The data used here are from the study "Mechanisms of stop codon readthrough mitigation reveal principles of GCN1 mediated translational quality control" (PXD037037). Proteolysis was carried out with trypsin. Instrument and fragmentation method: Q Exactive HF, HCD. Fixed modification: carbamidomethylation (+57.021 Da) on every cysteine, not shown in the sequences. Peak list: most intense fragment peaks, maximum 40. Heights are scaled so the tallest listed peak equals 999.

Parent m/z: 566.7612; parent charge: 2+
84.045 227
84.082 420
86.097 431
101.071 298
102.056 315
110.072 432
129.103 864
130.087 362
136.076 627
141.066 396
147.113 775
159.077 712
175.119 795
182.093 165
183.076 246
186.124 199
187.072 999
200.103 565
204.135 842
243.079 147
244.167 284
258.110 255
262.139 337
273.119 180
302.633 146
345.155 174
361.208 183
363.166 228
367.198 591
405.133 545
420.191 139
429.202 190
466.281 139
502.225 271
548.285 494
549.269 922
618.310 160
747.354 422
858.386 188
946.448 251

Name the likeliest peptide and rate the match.
GEAQEEQVDK 0.99

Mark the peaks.
- b2, 187.072
- y1-H2O, 129.103
- y1, 147.113
- a2, 159.077
- y6, 747.354
- Imm-K-NH3, 84.082
- y1-NH3, 130.087
- y2, 262.139
- Imm-E, 102.056
- Imm-Q, 101.071
- b3, 258.110
- y8, 946.448
- Imm-E-H2O, 84.045
- y7-H2O²⁺, 429.202
- y7-NH3, 858.386
- y3, 361.208
- y5, 618.310

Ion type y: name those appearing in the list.
y1, y2, y3, y5, y6 and y8.

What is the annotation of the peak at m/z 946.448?
The signal at m/z 946.448 corresponds to y8, namely the last 8 residues (AQEEQVDK), charge 1+.

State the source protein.
DNA-directed RNA polymerase II subunit RPB1 (ama-1, P16356, Caenorhabditis elegans), residues 1261 to 1270.